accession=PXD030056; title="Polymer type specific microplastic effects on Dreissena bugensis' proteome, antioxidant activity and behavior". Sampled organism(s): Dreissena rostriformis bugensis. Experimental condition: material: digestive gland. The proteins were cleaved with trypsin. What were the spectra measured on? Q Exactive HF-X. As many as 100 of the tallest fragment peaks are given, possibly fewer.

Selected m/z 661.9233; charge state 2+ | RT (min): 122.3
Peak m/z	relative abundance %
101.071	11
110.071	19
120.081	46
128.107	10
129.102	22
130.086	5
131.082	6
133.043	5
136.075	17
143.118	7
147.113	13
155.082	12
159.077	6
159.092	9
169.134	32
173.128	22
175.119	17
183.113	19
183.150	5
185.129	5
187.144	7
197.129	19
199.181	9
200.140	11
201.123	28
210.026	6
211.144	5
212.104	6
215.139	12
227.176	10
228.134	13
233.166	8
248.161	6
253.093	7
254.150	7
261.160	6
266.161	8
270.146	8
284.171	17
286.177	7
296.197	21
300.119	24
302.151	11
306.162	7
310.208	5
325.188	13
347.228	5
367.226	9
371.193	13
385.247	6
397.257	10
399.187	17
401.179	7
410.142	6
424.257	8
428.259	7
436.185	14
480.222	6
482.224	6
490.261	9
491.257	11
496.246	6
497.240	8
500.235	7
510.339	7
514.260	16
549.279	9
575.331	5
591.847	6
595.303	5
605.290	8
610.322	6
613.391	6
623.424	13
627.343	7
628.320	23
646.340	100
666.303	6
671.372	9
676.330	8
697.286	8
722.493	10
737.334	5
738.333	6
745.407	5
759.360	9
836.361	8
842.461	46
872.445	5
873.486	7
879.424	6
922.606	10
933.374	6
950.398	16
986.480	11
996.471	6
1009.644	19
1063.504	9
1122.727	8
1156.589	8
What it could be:
1) VTLSSLVLLIHK [confident]
Elemental formula: C62H111N15O16 | Theoretical neutral mass: 1321.8333 Da | Explained intensity: 22% | Cleavages seen: 9 of 11 | Neutral mass: 1321.832 Da | Order taken from the database: V1-T2, S5-L6
Peak assignments: 147.113 y1, 284.171 y2, 397.257 y3, 510.339 y4, 623.424 y5, 722.493 y6, 922.606 y8, 1009.644 y9, 1122.727 y10, 201.123 b2, 129.102 y1-H2O, 130.086 y1-NH3, 266.161 y2-H2O, 183.113 b2-H2O, 296.197 b3-H2O, 173.128 a2, 110.071 imm(H)
Probably mixed in: SAQNLLNSSILPVPSDVTK/3 at m/z 661.70, with 159.077 b2, 248.161 y2, 347.228 y3, 401.179 b4, 514.260 b5, 627.343 b6, 646.340 y6, 745.407 y7, 842.461 y8